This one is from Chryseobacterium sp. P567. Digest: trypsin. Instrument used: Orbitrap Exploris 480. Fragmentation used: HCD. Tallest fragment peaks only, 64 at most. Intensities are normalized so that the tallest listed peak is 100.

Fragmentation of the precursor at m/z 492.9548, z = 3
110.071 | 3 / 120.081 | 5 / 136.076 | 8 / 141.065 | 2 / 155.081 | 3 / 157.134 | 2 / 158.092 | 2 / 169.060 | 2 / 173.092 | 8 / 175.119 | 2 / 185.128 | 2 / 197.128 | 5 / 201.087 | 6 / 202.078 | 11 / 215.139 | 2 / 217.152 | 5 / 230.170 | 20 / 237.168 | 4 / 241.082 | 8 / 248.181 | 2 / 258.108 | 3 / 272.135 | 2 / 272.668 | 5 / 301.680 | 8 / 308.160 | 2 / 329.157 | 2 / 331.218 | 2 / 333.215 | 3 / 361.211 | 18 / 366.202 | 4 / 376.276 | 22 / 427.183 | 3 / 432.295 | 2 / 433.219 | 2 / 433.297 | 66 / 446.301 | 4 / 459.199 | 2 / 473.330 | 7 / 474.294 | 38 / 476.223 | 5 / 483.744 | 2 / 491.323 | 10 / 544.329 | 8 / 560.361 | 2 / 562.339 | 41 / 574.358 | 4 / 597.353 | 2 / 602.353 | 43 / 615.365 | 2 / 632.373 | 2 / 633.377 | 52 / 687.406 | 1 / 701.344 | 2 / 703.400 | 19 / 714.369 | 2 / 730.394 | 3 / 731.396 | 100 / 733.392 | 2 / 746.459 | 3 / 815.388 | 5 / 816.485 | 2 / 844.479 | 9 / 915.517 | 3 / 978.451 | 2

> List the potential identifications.
  (tmt)-MIQEIAEGK(tmt) [99%]

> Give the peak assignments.
376.28: y1 | 433.30: y2 | 217.15: y2^2 | 562.34: y3 | 633.38: y4 | 746.46: y5 | 361.21: b1 | 474.29: b2 | 602.35: b3 | 731.40: b4 | 844.48: b5 | 915.52: b6 | 544.33: y3-18 | 272.67: y3-18^2 | 615.37: y4-18 | 714.37: b4-17 | 333.22: a1 | 446.30: a2 | 574.36: a3 | 703.40: a4 | 816.49: a5 | 157.13: int(IA-28) | 173.09: int(AE-28) | 185.13: int(IA) | 201.09: int(AE) | 258.11: int(QE) | 230.17: tag ion

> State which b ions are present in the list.
b1, b2, b3, b4, b5 and b6.

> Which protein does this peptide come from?
Phenylalanine--tRNA ligase beta subunit (pheT, A0A411DMG8, Chryseobacterium indologenes), residues 394 to 402.

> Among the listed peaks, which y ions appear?
y1, y2, y3, y4 and y5.